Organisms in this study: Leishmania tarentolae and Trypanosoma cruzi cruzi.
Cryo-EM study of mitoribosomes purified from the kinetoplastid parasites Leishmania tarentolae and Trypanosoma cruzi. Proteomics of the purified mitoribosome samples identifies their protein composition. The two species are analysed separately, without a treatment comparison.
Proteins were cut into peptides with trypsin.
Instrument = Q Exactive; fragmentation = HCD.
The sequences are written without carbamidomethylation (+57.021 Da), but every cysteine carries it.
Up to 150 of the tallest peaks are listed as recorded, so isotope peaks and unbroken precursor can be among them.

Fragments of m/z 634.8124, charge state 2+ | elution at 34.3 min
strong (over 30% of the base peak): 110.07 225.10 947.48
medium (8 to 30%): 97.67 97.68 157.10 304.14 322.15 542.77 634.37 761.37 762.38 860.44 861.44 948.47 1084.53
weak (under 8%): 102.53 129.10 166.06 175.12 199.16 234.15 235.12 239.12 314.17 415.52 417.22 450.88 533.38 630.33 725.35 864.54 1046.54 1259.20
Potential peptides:
1. SPHSVMNVNQR: 99%
Mods: none; Molecular formula: C51H85N19O17S; Monoisotopic mass: 1267.6092 Da; Mass error: +0.9 ppm; Explained intensity: 75%; Backbone bonds with an ion: 7 of 10; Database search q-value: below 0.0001; Protein: tRNA pseudouridine synthase A-like protein (LtaPh_1909300, A0A640KFM5); Taxon: Leishmania tarentolae; Neutral mass: 1267.610 Da; Residues the ladder does not order: S1-P2, N7-V8, N9-Q10
Marked peaks: y1 = 175.12, y3 = 417.22, y5 = 630.33, y6 = 761.37, y7 = 860.44, y8 = 947.48, y9 = 1084.53, y9 2+ = 542.77, b3 = 322.15, b3-H2O = 304.14, a2 = 157.10, int(HS) = 225.10, int(PH) = 235.12, imm H = 110.07, y7 M+1 = 861.44, y8 M+1 = 948.47